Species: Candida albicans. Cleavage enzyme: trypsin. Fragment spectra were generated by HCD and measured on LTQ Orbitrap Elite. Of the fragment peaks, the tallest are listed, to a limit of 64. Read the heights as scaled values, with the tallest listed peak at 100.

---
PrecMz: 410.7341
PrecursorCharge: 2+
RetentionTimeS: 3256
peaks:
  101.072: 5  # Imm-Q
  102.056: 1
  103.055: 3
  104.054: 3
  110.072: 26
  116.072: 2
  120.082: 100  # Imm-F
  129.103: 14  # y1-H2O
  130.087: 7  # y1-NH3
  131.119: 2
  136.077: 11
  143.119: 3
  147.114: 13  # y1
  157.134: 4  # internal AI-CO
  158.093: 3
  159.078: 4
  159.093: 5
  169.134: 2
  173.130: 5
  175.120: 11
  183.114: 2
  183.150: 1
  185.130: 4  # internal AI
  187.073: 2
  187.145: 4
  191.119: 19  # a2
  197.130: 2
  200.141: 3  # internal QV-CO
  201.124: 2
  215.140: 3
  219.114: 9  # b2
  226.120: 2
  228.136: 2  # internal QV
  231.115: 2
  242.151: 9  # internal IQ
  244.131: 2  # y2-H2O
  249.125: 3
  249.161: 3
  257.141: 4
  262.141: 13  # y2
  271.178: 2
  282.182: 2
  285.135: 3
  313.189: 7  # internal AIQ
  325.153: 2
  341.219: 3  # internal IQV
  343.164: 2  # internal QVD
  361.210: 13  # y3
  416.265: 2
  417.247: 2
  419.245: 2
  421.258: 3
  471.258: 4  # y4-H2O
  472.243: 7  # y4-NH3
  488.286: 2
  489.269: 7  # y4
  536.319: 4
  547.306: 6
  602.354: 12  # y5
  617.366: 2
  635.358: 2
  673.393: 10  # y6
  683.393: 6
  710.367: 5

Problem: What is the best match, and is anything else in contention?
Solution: FAIQVDK
Certainty: 0.99

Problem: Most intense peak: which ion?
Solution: Peak at m/z 120.082, assigned Imm-F: the immonium ion of phenylalanine.

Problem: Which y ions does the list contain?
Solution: y1, y2, y3, y4, y5 and y6.

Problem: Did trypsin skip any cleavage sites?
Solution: No, none.

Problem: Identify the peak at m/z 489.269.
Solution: The peak at m/z 489.269 is y4: the last 4 residues (QVDK), charge 1+.